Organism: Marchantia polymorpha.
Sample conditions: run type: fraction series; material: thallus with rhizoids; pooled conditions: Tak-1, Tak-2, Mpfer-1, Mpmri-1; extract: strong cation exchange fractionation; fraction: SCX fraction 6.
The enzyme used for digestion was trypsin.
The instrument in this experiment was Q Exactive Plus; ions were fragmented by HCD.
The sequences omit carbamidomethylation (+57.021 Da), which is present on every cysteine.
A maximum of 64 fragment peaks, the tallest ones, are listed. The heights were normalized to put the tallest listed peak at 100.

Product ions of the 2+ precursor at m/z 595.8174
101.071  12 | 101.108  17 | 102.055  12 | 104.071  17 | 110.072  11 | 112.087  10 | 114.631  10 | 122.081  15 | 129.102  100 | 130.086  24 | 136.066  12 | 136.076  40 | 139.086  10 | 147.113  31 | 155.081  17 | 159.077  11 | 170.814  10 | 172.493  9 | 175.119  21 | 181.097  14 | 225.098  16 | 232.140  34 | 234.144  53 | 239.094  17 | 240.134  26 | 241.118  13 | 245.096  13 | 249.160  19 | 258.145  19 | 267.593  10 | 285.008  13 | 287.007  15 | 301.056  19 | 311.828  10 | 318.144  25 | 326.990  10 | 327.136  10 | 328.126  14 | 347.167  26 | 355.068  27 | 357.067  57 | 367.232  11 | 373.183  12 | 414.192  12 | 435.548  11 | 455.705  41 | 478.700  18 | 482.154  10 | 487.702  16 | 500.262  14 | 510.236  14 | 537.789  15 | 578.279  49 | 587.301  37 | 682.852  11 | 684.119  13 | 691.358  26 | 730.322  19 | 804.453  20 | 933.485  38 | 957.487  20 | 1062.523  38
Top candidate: KEELLGSAESK (99%)
PTMs: none
Chemical formula: C50H87N13O20
Calculated mass: 1189.6190 Da
Error: +1.0 ppm
Bonds covered: 7 of 10
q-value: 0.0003
Observed mass: 1189.620 Da
Ion assignments:
- 147.113: y1
- 234.144: y2
- 578.279: y6
- 691.358: y7
- 804.453: y8
- 933.485: y9
- 1062.523: y10
- 258.145: b2
- 500.262: b4
- 957.487: b9
- 129.102: y1-H2O
- 130.086: y1-NH3
- 240.134: b2-H2O
- 241.118: b2-NH3
- 101.108: a1
- 587.301: prec-NH3²⁺
- 102.055: immonium E